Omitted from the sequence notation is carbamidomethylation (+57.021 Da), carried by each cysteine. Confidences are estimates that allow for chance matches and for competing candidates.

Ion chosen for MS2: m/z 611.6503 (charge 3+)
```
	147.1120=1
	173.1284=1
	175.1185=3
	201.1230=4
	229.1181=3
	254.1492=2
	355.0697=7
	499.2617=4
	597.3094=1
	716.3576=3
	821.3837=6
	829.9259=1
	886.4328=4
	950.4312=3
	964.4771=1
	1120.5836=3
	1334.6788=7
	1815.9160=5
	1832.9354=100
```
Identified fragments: y1+ 175.1185; y8+ 964.4771; y9+ 1120.5836; y11+ 1334.6788; b4+ 499.2617; b12++ 716.3576; parent+ 1832.9354
Peptide: RNLDVDRPSYTNLNR
Estimated confidence: 0.90
Next best: -
Modifications: none
Formula: C76H125N27O26
Theoretical neutral mass: 1831.9289 Da
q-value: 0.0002
Source protein: Tubulin alpha chain (tba-4, G5EDD4)
Protein positions: 213-227

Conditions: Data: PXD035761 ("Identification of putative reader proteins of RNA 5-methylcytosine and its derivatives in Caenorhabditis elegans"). Species sampled: Caenorhabditis elegans. Recorded for this sample: material: whole worm lysate, RNA bait pulldown; time: gravid adult; medium: NGM plates with E. coli HB101. Proteolysis: trypsin. Data were collected on Q Exactive. The software merged each recognised isotope cluster into one peak at charge 1.